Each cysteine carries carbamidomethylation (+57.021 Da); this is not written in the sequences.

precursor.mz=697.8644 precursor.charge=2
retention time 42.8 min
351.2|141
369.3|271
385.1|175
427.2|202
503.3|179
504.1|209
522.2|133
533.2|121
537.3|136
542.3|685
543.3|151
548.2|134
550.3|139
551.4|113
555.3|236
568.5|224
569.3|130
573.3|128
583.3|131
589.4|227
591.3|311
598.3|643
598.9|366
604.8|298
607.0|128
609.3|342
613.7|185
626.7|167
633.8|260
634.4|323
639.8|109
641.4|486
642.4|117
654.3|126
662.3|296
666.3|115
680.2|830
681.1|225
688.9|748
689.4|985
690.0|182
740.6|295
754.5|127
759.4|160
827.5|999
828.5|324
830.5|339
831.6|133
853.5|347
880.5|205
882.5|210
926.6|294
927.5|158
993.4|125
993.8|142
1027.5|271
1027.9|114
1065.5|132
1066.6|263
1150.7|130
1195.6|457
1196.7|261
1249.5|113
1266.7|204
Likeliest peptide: QTTAYAAQQAITK (high, 99%)
Modifications: none
Molecular formula: C60H99N17O21
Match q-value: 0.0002
Source protein: Uncharacterized protein (AB1Y20_022305, A0AB34JHJ0)
Observed mass: 1393.714 Da
Annotation: 759.4 (y(7)); 830.5 (y(8)); 993.4 (y(9)); 583.3 (y(11)++); 1266.7 (y(12)); 633.8 (y(12)++); 385.1 (b(4)-NH3); 548.2 (b(5)-NH3); 537.3 (a(5)); 688.9 (precursor-H2O++); 831.6 (y(8) iso1)

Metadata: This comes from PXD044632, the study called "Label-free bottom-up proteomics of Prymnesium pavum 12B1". Taxonomy: Prymnesium parvum. The sample: strain: 12B1; material: lyophilized cell pellet; extract: tryptic peptides (urea/SDS lysate). Enzyme used for proteolysis: trypsin. Data were collected with CID fragmentation on Orbitrap Fusion. Low-resolution MS/MS; allow 0.5 m/z on fragment masses.